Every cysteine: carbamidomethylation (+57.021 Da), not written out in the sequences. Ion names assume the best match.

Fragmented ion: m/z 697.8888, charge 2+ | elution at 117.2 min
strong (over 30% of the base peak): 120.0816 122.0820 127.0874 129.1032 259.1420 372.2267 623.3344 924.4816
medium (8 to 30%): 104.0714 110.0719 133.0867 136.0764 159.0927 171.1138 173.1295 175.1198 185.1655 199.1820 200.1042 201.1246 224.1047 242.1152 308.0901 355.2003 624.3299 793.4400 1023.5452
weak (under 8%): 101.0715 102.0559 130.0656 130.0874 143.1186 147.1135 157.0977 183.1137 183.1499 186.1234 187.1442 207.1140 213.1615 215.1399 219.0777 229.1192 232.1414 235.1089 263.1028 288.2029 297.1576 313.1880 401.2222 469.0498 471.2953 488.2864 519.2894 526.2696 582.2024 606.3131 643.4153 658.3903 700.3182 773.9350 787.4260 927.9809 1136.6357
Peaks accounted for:
175.1198 y1 +R
232.1414 y2 +G
623.3344 y5 +PFF
793.4400 y7 +GI
924.4816 y8 +M
1023.5452 y9 +V
1136.6357 y10 +L
259.1420 b2 +SK[Carbamyl]
372.2267 b3 +L
471.2953 b4 +V
606.3131 y5-NH3
242.1152 b2-NH3
355.2003 b3-NH3
401.2222 int(LVMG)
120.0816 imm. F
Top candidate: SK[Carbamyl]LVMGIPFFGR (confidence 0.65) / [Carbamyl]-SKLVMGIPFFGR (confidence 0.20)
These differ only in where the modification sits.
Protein: Putative chitinase (A0A4D5RBB9) | Location: 280-291 | Taxon: Ixodes scapularis | Observed mass: 1393.763 Da

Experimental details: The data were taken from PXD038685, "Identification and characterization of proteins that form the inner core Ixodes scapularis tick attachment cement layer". Species in the dataset: Ixodes scapularis and Oryctolagus cuniculus. Recorded for this sample: extract: urea protein extract, trypsin digest. The proteins had been digested by trypsin. MS instrument: Q Exactive HF.